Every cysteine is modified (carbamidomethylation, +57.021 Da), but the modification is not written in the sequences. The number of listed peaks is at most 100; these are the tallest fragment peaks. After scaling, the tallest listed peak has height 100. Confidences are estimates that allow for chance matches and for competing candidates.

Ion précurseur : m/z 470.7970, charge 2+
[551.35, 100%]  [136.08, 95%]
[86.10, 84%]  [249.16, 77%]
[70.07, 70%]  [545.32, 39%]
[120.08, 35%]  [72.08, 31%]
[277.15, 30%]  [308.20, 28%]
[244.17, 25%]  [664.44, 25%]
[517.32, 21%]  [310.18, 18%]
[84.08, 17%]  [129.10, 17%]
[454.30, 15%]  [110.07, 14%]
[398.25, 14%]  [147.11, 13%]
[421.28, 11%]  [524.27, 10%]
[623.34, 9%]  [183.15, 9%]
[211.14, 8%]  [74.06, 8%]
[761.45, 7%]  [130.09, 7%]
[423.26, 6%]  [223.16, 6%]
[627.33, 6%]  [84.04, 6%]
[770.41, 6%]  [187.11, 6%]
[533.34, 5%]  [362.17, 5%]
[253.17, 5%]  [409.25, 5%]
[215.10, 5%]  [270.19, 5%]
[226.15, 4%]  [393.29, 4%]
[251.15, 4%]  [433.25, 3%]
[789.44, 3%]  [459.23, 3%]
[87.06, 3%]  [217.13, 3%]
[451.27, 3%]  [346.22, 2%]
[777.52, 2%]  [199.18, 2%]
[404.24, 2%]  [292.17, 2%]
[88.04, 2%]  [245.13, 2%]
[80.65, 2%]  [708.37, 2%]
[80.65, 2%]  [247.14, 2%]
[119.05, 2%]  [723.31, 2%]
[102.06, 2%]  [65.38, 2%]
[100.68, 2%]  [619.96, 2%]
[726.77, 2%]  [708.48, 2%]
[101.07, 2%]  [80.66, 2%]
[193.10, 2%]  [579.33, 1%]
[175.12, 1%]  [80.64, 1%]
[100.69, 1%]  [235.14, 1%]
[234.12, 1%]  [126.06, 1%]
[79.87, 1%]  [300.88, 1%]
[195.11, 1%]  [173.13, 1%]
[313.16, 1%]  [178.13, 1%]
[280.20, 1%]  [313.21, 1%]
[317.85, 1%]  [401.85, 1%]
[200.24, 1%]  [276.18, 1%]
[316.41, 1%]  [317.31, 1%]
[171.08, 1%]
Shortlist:
1. YLLPPLPK: almost certain
Mods: none; Chemical formula: C48H77N9O10; Matched intensity: 64%; Bond coverage: 6 of 7; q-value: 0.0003; Observed mass: 939.579 Da
Identified fragments: 147.11: y1, 244.17: y2, 454.30: y4, 551.35: y5, 276.18: y5++, 664.44: y6, 777.52: y7, 277.15: b2, 129.10: y1-H2O, 130.09: y1-NH3, 226.15: y2-H2O, 249.16: a2, 183.15: internal-LP-CO, 195.11: internal-PP, 211.14: internal-LP, 308.20: internal-LPP, 421.28: internal-LLPP, 70.07: immonium P, 84.08: immonium K-NH3, 86.10: immonium L/I, 136.08: immonium Y

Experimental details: Sample origin: Schistosoma mansoni. Digestion: trypsin.